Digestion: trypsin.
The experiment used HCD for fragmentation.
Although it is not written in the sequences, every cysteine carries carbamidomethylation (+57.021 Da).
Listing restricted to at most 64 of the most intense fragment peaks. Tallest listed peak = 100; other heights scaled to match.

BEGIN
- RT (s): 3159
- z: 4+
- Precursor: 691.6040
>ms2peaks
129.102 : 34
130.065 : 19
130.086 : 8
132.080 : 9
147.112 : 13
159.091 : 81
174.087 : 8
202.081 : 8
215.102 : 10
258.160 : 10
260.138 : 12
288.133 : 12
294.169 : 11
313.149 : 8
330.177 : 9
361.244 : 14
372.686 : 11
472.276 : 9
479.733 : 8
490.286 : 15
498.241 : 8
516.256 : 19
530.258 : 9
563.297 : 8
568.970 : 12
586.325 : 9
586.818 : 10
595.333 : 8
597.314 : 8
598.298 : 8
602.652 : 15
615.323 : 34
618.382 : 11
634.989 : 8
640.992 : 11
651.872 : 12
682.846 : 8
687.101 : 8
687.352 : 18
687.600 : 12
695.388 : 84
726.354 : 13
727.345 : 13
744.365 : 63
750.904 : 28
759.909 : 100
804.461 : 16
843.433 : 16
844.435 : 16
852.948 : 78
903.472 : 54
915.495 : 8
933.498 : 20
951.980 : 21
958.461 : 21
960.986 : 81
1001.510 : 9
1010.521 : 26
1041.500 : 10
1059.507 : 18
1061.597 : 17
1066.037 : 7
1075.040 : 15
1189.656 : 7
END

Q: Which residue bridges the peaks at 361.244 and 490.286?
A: Difference 129.042, in line with glutamate (E) (residue mass 129.043).

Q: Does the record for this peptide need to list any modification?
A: None to report.

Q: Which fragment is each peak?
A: y1 147.112 | y3 361.244 | y4 490.286 | y5 618.382 | y6 804.461 | y7 933.498 | y8 1061.597 | y9 1189.656 | y9²⁺ 595.333 | y10²⁺ 651.872 | y11²⁺ 695.388 | y12²⁺ 759.909 | y13²⁺ 852.948 | y13³⁺ 568.970 | y14²⁺ 903.472 | y14³⁺ 602.652 | y15²⁺ 960.986 | y15³⁺ 640.992 | y16²⁺ 1010.521 | y17²⁺ 1075.040 | b2 202.081 | b3 330.177 | b4 516.256 | b5 615.323 | b6 744.365 | b6²⁺ 372.686 | b7 843.433 | b8 958.461 | b8²⁺ 479.733 | b9 1059.507 | b9²⁺ 530.258 | y1-H2O 129.102 | y1-NH3 130.086 | y4-H2O 472.276 | y7-H2O 915.495 | y9-H2O²⁺ 586.325 | y9-NH3²⁺ 586.818 | y12-H2O²⁺ 750.904 | y13-NH3²⁺ 844.435 | y15-H2O²⁺ 951.980 | y16-H2O²⁺ 1001.510 | y17-H2O²⁺ 1066.037 | b3-NH3 313.149 | b4-H2O 498.241 | b5-H2O 597.314 | b5-NH3 598.298 | b6-H2O 726.354 | b6-NH3 727.345 | b9-H2O 1041.500 | a2 174.087 | prec-H2O⁴⁺ 687.101 | prec-NH3⁴⁺ 687.352 | int VD 215.102 | int TW-CO 260.138 | int TW 288.133 | imm W 159.091 | prec-NH3⁴⁺ isotope 687.600

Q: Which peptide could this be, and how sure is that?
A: NSKWVEVDTWESLQKEWKETLK (99%)

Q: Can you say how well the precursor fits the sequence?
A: A theoretical m/z of 691.6052 puts the error at -1.7 ppm.

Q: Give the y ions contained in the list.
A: y1, y3, y4, y5, y6, y7, y8, y9, y10, y11, y12, y13, y14, y15, y16 and y17.

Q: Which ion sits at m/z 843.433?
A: It is b7 at m/z 843.433: the first 7 residues (NSKWVEV), charge 1+.

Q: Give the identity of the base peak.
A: m/z 759.909 is labelled y12²⁺, which refers to the last 12 residues (ESLQKEWKETLK), charge 2+.